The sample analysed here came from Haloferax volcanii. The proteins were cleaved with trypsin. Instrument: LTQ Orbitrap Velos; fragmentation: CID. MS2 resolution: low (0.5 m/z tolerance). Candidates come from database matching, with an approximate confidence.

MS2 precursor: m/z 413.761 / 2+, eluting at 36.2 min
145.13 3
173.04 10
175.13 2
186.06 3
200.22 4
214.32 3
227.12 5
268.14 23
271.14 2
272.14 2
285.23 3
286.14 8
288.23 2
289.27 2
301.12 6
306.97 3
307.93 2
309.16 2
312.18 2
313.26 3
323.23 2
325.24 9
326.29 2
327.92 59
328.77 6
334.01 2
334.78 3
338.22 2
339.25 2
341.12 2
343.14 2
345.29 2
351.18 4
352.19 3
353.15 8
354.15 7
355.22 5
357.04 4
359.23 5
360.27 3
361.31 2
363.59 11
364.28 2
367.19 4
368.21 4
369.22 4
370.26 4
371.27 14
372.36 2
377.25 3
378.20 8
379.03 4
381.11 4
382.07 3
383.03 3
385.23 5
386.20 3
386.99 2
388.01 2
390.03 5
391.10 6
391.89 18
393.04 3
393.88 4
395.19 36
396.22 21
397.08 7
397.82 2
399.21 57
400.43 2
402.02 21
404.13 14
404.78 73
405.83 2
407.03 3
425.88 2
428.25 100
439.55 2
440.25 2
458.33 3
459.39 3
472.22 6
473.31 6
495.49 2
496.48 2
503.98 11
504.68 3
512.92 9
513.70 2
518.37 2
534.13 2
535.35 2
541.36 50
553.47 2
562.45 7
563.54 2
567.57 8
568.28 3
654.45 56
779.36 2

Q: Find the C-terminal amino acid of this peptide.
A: Arginine, i.e. R.

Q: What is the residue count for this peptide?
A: It has 8 residues.

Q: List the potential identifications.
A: ATILPGVR
Probability: 99%

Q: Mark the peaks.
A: 145.13 = a2+, 173.04 = b2+, 175.13 = y1+, 268.14 = b3-H2O+, 286.14 = b3+, 327.92 = y6++, 371.27 = a4+, 399.21 = b4+, 404.78 = precursor-H2O++, 428.25 = y4+, 541.36 = y5+, 654.45 = y6+

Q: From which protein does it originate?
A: Acyltransferase (JK351_09800, A0A8T5C0X3), residues 134 to 141 (not unique: other genes encoding it, 1).